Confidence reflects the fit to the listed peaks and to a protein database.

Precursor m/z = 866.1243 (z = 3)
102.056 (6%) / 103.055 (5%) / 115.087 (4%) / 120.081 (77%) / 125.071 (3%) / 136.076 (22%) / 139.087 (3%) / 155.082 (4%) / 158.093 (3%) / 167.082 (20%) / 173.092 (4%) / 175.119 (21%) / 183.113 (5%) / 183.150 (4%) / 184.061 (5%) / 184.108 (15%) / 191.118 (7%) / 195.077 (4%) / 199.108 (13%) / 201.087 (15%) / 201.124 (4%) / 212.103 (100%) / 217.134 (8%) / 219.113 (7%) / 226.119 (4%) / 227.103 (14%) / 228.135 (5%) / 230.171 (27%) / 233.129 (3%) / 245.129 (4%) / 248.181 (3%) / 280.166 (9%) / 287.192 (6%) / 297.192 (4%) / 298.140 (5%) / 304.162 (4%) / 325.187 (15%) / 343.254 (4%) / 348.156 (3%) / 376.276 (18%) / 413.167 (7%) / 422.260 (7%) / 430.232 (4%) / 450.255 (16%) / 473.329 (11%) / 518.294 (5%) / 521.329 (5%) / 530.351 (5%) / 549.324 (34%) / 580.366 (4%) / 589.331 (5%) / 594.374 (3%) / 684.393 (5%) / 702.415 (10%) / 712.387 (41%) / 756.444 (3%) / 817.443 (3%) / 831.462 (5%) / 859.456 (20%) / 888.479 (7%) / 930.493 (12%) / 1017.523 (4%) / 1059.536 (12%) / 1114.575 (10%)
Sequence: (tmt)-GYVYFAEVPNLPEADLATIER
Certainty: 99%
Monoisotopic mass: 2595.3424 Da
Cleavages seen: 16 of 20
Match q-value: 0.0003
Precursor neutral mass: 2595.351 Da
Residues whose order the peaks leave open: V8-L11, T18-I19
Interpreted peaks:
175.119	y1
304.162	y2
518.294	y4
589.331	y5
702.415	y6
817.443	y7
888.479	y8
1017.523	y9
1114.575	y10
287.192	b1
450.255	b2
549.324	b3
712.387	b4
859.456	b5
930.493	b6
1059.536	b7
158.093	y1-NH3
422.260	a2
521.329	a3
684.393	a4
831.462	a5
155.082	int AT-H2O
173.092	int AT
184.108	int PN-CO
191.118	int FA-CO
199.108	int PE-CO
201.087	int AE
212.103	int PN
219.113	int FA
227.103	int PE
228.135	int NL
298.140	int PEA
325.187	int PNL
348.156	int FAE
413.167	int PEAD
102.056	Imm-E
120.081	Imm-F
136.076	Imm-Y
230.171	cleaved tag

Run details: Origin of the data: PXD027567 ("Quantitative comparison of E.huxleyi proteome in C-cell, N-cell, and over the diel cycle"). Sample source (organism): Emiliania huxleyi. The enzyme used for digestion was trypsin. Acquired on Q Exactive HF with HCD.